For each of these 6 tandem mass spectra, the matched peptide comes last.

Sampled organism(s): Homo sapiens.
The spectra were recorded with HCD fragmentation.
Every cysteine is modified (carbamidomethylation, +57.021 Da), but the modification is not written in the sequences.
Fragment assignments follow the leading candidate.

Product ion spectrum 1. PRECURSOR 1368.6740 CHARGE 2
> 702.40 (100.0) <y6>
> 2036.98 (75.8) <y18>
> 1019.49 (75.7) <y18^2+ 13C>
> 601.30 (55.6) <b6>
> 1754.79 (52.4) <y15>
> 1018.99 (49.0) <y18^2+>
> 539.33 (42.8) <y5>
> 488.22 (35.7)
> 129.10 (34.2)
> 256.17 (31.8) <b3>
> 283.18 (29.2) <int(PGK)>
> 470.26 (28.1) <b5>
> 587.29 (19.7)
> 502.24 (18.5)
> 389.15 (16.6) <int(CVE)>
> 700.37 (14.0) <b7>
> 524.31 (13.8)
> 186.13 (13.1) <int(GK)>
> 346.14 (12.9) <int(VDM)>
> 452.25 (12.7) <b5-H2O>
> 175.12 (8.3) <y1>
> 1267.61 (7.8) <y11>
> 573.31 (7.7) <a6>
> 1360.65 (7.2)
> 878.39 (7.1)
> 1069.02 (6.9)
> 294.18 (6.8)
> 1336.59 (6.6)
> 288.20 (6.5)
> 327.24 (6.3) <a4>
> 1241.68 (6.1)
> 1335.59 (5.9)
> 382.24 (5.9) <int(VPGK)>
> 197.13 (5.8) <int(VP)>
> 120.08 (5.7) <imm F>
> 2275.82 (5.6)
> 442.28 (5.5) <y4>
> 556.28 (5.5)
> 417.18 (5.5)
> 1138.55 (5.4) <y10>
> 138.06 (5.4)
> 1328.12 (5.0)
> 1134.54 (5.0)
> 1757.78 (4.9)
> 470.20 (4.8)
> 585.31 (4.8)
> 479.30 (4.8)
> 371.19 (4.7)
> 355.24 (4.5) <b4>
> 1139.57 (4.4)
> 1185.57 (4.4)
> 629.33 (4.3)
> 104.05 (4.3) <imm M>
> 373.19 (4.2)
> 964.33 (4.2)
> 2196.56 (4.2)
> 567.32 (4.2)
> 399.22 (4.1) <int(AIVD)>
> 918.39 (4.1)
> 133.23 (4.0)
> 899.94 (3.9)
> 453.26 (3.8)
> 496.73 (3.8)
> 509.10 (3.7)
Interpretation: AAIVDMVPGKPMCVESFSDYPPLGR, confident, 99%

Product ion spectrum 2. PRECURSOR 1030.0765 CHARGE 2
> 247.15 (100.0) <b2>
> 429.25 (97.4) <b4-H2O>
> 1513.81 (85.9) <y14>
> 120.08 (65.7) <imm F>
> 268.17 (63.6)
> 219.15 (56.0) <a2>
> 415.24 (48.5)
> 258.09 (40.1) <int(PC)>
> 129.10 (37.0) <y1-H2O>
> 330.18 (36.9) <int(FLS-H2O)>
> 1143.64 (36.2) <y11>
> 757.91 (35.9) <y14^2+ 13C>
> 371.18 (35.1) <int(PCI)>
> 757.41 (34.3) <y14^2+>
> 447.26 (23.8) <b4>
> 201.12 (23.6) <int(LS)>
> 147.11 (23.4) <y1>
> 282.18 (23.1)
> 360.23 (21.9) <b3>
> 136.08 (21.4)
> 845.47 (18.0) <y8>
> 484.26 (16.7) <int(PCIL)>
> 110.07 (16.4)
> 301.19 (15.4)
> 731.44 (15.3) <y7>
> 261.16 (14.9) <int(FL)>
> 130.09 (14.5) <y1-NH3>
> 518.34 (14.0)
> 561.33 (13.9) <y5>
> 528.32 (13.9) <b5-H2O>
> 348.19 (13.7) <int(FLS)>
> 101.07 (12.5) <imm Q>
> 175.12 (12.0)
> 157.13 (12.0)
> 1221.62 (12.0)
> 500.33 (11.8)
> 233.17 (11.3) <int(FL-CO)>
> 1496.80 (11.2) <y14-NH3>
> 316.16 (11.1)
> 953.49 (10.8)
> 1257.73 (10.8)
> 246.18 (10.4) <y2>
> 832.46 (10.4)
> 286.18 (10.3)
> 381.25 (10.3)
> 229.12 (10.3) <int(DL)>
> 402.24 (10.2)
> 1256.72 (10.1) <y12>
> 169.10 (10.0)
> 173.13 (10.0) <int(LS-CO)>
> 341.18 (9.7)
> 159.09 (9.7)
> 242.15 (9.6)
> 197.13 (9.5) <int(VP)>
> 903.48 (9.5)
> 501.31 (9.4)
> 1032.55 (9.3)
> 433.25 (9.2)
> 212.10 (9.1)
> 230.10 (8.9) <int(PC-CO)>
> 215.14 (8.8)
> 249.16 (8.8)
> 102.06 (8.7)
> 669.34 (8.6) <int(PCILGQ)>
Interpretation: VFLSVPCILGQNGISDLVK, confident, 99%

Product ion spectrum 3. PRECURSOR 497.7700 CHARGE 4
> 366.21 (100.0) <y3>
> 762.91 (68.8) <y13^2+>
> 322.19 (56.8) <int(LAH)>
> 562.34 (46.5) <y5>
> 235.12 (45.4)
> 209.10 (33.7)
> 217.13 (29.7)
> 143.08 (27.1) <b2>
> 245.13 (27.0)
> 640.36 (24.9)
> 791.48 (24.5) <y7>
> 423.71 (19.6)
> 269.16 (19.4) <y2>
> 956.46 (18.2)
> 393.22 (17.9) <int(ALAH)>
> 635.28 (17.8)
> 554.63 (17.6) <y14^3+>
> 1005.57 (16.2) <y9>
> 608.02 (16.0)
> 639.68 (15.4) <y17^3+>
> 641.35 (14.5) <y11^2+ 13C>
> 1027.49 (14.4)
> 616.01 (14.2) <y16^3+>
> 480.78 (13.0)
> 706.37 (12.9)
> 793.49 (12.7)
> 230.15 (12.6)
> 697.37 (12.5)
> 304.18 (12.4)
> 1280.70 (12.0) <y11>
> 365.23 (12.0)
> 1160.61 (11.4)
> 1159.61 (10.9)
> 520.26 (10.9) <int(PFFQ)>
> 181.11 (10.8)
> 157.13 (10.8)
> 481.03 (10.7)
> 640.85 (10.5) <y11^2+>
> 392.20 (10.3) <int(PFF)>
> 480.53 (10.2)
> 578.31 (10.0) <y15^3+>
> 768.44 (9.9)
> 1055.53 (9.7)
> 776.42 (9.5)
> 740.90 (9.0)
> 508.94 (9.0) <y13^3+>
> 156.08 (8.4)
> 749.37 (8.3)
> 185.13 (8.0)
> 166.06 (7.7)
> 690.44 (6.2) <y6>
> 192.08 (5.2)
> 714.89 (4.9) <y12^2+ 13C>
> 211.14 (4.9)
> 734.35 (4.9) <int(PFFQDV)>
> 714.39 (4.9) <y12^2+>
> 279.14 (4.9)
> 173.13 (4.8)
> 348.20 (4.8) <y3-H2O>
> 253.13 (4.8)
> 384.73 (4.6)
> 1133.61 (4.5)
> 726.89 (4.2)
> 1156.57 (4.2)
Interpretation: AALAHPFFQDVTKPVPHL, probable, 90%

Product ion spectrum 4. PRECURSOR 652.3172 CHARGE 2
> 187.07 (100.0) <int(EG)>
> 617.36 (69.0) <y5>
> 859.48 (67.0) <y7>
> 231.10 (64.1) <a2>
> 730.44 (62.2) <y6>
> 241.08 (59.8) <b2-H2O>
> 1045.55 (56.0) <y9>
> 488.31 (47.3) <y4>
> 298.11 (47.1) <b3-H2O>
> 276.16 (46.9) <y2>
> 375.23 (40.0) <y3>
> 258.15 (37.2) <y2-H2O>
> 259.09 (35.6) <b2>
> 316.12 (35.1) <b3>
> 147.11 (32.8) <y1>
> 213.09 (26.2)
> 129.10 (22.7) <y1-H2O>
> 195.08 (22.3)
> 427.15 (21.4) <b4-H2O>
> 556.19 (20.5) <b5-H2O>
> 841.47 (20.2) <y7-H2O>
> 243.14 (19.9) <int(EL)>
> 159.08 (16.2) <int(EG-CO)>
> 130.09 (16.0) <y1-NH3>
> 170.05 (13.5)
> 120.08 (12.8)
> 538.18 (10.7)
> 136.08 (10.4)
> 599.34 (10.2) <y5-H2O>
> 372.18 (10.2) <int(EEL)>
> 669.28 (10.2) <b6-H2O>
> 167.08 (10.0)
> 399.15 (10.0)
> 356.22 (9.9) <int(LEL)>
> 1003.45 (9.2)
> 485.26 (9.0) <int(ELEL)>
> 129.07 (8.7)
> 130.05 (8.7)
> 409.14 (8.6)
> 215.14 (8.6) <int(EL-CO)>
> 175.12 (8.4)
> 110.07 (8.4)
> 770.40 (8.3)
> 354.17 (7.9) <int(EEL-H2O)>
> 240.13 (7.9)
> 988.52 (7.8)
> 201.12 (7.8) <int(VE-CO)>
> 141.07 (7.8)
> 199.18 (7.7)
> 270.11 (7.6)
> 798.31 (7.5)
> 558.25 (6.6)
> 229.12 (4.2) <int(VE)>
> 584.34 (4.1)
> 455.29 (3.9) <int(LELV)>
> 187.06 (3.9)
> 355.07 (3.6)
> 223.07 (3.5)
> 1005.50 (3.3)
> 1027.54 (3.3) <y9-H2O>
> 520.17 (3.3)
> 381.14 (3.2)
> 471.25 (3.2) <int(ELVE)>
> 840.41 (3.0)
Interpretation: EEGEELELVEK, confident, 99%

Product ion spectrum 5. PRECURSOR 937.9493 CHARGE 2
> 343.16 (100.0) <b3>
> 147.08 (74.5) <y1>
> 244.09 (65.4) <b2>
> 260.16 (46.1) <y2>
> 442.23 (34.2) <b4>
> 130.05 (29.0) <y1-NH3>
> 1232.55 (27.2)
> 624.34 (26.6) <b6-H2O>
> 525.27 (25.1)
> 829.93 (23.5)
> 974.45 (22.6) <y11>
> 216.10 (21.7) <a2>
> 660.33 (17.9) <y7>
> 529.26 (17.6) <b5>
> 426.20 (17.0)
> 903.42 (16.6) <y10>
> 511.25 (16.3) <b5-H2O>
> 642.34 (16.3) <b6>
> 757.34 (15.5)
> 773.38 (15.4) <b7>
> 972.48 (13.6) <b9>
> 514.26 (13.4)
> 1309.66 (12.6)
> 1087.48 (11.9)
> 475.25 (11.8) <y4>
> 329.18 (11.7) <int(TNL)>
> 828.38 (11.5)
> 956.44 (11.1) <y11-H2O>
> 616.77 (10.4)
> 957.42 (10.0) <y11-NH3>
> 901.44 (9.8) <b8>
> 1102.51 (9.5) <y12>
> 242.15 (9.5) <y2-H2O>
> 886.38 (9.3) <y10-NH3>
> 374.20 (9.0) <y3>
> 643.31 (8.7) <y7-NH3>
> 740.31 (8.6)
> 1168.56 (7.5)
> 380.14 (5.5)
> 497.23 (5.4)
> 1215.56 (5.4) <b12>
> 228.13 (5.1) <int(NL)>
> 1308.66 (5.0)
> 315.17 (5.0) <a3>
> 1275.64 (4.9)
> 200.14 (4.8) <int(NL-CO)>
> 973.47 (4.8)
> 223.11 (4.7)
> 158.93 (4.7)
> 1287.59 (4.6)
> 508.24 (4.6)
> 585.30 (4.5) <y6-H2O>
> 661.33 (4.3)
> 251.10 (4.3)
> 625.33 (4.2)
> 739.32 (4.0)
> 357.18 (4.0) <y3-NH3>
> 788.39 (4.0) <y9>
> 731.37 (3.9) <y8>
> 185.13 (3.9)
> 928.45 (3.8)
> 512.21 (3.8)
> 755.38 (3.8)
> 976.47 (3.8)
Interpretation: NEVVSLMQAN[Deamidated]GAGGATNLQ, confident, 99%

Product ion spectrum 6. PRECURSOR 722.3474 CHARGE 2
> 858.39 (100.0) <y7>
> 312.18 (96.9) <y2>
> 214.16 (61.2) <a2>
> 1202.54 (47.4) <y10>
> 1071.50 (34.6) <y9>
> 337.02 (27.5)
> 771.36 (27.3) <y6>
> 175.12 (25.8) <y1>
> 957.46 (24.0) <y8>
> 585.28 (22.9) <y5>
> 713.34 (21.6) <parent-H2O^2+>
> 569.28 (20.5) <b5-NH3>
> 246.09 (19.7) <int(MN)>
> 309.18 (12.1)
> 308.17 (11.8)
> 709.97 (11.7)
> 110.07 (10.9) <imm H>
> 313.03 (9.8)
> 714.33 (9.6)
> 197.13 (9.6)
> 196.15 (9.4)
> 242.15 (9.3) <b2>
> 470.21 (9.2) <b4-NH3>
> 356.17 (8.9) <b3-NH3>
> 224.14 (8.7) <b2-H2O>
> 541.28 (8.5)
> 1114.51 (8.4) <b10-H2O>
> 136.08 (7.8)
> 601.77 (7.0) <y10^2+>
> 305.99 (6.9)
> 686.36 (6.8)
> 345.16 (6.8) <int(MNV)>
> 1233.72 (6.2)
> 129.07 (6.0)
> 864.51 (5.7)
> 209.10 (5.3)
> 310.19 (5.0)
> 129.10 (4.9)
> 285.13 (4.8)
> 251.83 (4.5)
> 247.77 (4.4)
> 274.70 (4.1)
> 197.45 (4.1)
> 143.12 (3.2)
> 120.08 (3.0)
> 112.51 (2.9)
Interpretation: QIMNVSWSADHR, confident, 99%